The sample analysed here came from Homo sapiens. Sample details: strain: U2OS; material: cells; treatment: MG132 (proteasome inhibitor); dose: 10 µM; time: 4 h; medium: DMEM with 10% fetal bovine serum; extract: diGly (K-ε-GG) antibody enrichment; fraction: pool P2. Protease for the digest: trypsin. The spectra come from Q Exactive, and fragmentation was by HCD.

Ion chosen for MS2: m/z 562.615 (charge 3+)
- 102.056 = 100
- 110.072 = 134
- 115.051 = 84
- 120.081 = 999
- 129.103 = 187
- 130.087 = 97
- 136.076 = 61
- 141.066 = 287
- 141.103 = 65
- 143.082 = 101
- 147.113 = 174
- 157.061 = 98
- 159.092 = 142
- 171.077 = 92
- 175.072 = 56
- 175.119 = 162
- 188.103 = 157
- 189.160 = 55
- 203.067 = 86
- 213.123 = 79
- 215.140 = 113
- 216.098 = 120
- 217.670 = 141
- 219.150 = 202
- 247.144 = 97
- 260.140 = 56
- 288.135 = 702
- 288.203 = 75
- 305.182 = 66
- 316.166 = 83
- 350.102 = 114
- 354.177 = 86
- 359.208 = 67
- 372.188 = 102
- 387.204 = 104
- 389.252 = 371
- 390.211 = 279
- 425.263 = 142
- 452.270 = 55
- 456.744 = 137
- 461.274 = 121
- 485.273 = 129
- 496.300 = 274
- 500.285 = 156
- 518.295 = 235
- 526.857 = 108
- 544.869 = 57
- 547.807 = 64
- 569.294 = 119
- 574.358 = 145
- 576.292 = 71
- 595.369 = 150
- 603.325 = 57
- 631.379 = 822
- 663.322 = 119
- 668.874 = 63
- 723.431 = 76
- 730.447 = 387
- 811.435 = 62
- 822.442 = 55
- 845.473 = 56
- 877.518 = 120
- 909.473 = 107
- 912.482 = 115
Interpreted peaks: 175.119 = y1 +R, 288.203 = y2 +I, 425.263 = y3 +H, 496.300 = y4 +A, 595.369 = y5 +V, 723.431 = y6 +Q, 547.807 = y8²⁺ +K[GG]E, 668.874 = y10²⁺ +LE, 203.067 = b2 +SD, 350.102 = b3 +M[Oxidation], 603.325 = y9-H2O²⁺, 175.072 = a2, 102.056 = imm E, 110.072 = imm H
Proposed peptide: SDM[Oxidation]LEK[GG]EQVAHIR - very likely
Elemental formula: C69H116N22O25S
Calculated monoisotopic mass: 1684.8203 Da
Bond coverage: 9 of 12
Species: Homo sapiens
Order taken from the database: S1-D2, L4-E5, K6-E7